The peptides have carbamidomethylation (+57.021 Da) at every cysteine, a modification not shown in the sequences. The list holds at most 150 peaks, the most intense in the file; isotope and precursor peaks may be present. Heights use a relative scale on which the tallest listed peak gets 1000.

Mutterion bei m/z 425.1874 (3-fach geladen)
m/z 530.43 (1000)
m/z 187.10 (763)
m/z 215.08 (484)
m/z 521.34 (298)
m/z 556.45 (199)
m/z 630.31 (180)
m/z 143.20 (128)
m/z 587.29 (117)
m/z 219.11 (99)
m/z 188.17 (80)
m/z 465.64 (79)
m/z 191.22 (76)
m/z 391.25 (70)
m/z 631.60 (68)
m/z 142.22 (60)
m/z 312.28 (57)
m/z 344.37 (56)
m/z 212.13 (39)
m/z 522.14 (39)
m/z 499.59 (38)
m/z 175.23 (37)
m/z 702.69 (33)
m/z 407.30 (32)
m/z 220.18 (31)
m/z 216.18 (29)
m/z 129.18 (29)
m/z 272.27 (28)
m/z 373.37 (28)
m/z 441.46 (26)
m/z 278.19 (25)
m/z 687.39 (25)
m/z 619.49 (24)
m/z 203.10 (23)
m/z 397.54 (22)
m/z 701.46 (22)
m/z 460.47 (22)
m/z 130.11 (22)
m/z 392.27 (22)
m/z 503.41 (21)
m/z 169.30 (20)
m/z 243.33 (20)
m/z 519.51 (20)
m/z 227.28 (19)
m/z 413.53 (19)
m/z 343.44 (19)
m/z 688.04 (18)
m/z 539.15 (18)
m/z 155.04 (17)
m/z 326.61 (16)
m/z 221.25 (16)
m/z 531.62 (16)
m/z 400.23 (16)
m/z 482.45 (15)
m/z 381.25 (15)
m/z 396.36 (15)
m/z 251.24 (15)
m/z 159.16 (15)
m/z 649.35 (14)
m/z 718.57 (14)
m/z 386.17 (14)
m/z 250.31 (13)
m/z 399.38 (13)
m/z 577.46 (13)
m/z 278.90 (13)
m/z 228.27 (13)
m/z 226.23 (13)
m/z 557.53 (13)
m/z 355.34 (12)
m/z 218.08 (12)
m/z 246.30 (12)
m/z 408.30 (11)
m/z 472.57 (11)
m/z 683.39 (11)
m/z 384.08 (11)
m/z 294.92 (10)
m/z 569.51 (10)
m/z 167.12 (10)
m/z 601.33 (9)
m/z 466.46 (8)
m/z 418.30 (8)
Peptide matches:
1) TLEDQMN(deam)EHR (98%)
Chemical formula: C50H80N16O21S; Theoretical neutral mass: 1272.5405 Da; Intensity explained: 60%; Bond coverage: 5 of 9; Organism: Mus musculus; Neutral mass: 1272.540 Da; Residues whose order the peaks leave open: T1-L2, E3-Q5, N7-E8
Matched peaks:
175.23: y1
187.10: a2
215.08: b2
312.28: y2
521.34: y8-H2O++
530.43: y8++
556.45: y4
557.53: y4 isotope
587.29: b5
687.39: y5

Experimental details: The sample was sourced from Mus musculus. Digestion protease: trypsin. Instrument = LTQ Orbitrap Elite; fragmentation = CID. The fragment scans are low resolution (about ±0.5 m/z).